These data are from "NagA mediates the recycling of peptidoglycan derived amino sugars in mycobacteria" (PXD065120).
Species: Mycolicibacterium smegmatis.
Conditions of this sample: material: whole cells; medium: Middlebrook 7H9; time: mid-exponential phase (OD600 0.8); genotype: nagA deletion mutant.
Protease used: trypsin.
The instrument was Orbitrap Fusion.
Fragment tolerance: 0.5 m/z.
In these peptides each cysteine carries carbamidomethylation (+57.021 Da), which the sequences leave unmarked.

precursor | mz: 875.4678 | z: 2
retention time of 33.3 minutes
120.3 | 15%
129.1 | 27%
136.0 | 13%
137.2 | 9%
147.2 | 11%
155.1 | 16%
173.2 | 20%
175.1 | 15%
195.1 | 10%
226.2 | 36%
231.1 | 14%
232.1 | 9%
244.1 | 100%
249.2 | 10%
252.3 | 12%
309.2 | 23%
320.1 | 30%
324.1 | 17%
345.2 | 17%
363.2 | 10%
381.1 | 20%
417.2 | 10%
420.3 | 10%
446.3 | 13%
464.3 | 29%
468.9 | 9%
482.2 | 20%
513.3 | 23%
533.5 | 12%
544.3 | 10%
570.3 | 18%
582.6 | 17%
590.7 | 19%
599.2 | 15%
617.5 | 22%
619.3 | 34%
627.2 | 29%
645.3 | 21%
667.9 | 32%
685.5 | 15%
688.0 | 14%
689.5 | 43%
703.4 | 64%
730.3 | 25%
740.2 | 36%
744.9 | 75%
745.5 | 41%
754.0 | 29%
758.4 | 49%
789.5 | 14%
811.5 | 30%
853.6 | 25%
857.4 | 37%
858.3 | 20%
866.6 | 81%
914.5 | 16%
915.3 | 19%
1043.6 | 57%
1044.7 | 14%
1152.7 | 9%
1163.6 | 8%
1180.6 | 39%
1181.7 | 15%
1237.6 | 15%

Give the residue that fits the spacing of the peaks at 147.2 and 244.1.
Between the peaks lies a gap of 96.9, matching proline (P), for which the residue mass is 97.1.

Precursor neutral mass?
Evaluating 2 × (m/z − 1.00728) gives 1748.921 Da.

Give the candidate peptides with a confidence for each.
1. TAFIDRPLEHGPATPK [99%]

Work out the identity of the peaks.
y2 at 244.1, p-H2O^2+ at 866.6, b13^2+ at 703.4, b9 at 1043.6, b10 at 1180.6, y2-H2O at 226.2, b11^2+ at 619.3, b12^2+ at 667.9, b3 at 320.1, b14^2+ at 754.0, y1-H2O at 129.1, y5 at 513.3, b2 at 173.2, b10^2+ at 590.7, y6 at 570.3, y3 at 345.2, b8 at 914.5, b2-H2O at 155.1, b11 at 1237.6, b10 13C at 1181.7, y14^2+ at 789.5, b9 13C at 1044.7, y1 at 147.2, b10-NH3 at 1163.6

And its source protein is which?
Haloacid dehalogenase, type II (MSMEI_3369, I7G1X4), residues 190 to 205.